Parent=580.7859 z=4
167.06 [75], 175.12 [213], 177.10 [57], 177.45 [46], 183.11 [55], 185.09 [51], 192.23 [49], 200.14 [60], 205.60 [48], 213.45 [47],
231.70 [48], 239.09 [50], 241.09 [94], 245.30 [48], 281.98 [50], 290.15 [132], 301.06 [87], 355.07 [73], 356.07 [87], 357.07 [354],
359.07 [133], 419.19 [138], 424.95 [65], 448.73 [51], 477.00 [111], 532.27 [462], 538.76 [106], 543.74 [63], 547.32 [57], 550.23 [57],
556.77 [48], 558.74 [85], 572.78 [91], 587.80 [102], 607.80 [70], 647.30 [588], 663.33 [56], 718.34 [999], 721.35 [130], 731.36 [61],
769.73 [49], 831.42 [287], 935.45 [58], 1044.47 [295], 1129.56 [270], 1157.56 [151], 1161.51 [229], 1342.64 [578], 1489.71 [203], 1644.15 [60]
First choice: GKTDYHIDNIQGFIADLEDR [high]
PTMs: none | Chemical formula: C101H154N28O35 | Calculated monoisotopic mass: 2319.1131 Da | Explained intensity: 59% | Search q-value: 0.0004 | Protein: A-type ATP synthase subunit I (atpI, A0A060HN12) | Position in protein: 92-111 | Organism: Nitrososphaera viennensis | Neutral mass: 2319.114 Da
Peak assignments: {"175.12": "y1", "290.15": "y2", "419.19": "y3", "532.27": "y4", "647.30": "y5", "718.34": "y6", "831.42": "y7", "1044.47": "b9", "1157.56": "b10", "1342.64": "b12", "1489.71": "b13", "1129.56": "a10"}

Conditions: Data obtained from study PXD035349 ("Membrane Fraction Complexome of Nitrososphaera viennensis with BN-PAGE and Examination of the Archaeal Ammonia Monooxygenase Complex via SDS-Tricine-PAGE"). The sample analysed here came from Nitrososphaera viennensis EN76. The sample: strain: EN76; material: membrane fraction; medium: freshwater medium with ammonium chloride and pyruvate; setting: continuous bioreactor culture; extract: n-dodecyl-beta-D-maltoside solubilised membrane proteins, gel bands. Protein digestion was performed with trypsin. The mass spectrometer used for acquisition was Q Exactive HF. Multiply charged fragments may be listed at their singly charged m/z, since the data were charge-deconvoluted.